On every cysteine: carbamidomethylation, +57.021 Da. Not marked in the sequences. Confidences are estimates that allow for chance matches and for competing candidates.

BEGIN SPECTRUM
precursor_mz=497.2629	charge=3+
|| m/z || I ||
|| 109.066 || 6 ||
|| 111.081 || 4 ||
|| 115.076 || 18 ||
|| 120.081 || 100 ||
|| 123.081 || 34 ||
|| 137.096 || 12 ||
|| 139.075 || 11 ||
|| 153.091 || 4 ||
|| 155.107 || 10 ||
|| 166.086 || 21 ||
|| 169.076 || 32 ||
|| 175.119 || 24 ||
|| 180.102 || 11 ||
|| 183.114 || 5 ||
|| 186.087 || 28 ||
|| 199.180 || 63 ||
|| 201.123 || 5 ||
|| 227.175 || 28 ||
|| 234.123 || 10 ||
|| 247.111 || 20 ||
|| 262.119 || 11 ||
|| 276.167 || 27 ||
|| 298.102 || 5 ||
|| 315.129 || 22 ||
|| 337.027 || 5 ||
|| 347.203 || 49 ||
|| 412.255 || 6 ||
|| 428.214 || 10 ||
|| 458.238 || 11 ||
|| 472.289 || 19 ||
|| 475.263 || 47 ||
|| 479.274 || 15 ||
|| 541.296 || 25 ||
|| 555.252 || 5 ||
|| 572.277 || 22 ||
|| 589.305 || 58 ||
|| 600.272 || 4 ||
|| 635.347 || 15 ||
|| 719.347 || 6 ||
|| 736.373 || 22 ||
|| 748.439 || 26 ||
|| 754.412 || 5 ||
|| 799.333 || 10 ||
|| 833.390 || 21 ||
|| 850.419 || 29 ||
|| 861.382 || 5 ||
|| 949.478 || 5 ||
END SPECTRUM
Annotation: y1 +R at 175.12, y2 +T at 276.17, y3 +A at 347.20, y4 +Q at 475.26, y5 +N at 589.31, y6 +F at 736.37, y7 +N at 850.42, y8 +V at 949.48, b2 +LL at 227.18, b4 +GQ at 412.26, b5 +E at 541.30, b7 +VN at 754.41, y4-NH3 at 458.24, y5-NH3 at 572.28, y6-NH3 at 719.35, y7-NH3 at 833.39, a2 at 199.18, GQ internal at 186.09, NF-CO internal at 234.12, NF internal at 262.12, GQE internal at 315.13, LGQE internal at 428.21, F immonium at 120.08
ID: LLGQEVNFNQATR [99%]
Modified residues: none; Chemical formula: C64H104N20O21; Precursor error: -1.1 ppm; Explained intensity: 67%; Cleavages seen: 10 of 12; Measured neutral mass: 1488.767 Da

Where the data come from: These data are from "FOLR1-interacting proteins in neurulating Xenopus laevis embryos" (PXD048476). Sample origin: Xenopus laevis. The study asks how folate receptor 1 (FOLR1) acts during neural tube formation beyond its role in folate transport. FOLR1 was immunoprecipitated from lysates of neurulating Xenopus laevis embryos, and the co-precipitated proteins were identified by LC-MS/MS. Control immunoprecipitations used anti-GFP antibody or normal rabbit IgG. The peptides come from proteins digested with trypsin. Instrument for these spectra: Q Exactive.